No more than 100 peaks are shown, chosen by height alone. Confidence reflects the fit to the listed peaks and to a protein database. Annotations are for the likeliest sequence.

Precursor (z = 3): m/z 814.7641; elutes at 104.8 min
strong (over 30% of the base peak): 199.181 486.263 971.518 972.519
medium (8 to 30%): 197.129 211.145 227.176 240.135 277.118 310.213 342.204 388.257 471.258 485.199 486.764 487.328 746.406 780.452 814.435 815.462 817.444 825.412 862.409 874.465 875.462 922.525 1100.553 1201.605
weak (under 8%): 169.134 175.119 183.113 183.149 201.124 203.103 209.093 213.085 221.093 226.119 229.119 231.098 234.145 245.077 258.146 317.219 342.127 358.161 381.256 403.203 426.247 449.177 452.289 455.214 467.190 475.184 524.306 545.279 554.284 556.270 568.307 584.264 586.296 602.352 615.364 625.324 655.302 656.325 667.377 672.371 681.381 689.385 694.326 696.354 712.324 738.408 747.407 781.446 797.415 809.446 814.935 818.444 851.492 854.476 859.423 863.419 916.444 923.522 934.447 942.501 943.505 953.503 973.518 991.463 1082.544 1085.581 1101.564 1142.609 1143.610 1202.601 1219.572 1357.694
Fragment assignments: 317.219: y3, 388.257: y4, 487.328: y5, 602.352: y6, 689.385: y7, 746.406: y8, 817.444: y9, 874.465: y10, 971.518: y11, 486.263: y11++, 1100.553: y12, 1201.605: y13, 1357.694: y15, 227.176: b2, 342.204: b3, 681.381: b6, 780.452: b7, 851.492: b8, 922.525: b9, 1085.581: b10, 1142.609: b11, 953.503: y11-H2O, 1082.544: y12-H2O, 199.181: a2, 183.113: internal-VT-H2O, 183.149: internal-PL-CO, 201.124: internal-VT, 203.103: internal-TE-CO, 211.145: internal-PL, 213.085: internal-TE-H2O, 221.093: internal-YG, 226.119: internal-PGA, 229.119: internal-ID, 231.098: internal-TE, 240.135: internal-GVT-H2O, 245.077: internal-DE, 258.146: internal-GVT, 310.213: internal-PLV, 358.161: internal-IDE, 452.289: internal-PLVAA, 455.214: internal-IDEP, 485.199: internal-PGAGSD, 486.764: y11++ iso1, 747.407: y8 iso1, 818.444: y9 iso1, 875.462: y10 iso1, 923.522: b9 iso1, 972.519: y11 iso1, 973.518: y11 iso2, 1101.564: y12 iso1, 1143.610: b11 iso1, 1202.601: y13 iso1
Suggested sequence: LIDEPLVAAYGVTEPGAGSDVAGIK
Match confidence: almost certain
Competing matches: none
PTMs: none; Precursor error: +0.6 ppm; Bond coverage: 19 of 24; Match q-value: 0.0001; Precursor neutral mass: 2441.270 Da; Stretches of unproven order: E4-L6, G23-K25

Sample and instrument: The sample material stems from Bombyx mori. The sample: material: whole animal; time: egg, freshly laid (white); stage: egg. The protease used was trypsin. The mass spectrometer used was Orbitrap Exploris 480, with HCD as the fragmentation method.